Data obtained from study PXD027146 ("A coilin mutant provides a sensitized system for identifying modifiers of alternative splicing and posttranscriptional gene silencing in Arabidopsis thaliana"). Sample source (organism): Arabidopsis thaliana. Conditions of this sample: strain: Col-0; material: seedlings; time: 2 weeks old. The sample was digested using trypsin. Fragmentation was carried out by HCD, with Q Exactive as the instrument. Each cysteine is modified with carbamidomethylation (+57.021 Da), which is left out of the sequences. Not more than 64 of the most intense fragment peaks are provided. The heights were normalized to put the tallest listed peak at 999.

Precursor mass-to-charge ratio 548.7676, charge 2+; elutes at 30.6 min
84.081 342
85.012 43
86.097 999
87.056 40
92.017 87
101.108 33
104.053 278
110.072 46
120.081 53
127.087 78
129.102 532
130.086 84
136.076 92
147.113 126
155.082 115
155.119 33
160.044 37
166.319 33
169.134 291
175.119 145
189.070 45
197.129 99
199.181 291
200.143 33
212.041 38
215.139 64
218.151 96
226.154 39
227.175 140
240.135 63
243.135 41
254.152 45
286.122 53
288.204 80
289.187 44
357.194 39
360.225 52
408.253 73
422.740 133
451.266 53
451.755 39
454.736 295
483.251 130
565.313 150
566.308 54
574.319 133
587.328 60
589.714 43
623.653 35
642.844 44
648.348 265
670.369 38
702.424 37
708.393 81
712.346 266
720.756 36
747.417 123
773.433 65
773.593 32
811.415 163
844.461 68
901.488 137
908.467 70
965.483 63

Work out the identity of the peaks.
Imm-L/I 86.10 | Imm-N 87.06 | Imm-M 104.05 | Imm-Y 136.08 | y1 175.12 | b2 189.07 | internal GPV 254.15 | b3 286.12 | y2 288.20 | y7-64^2+ 422.74 | y3 451.27 | y7^2+ 454.74 | y8^2+ 483.25 | y4 565.31 | y5-64 648.35 | y5 712.35 | y6-64 747.42 | y6 811.42 | y8-64 901.49 | y7 908.47 | y8 965.48

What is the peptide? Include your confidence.
MGPVM[Oxidation]NYLR
Estimated confidence: confident
Alternatives: none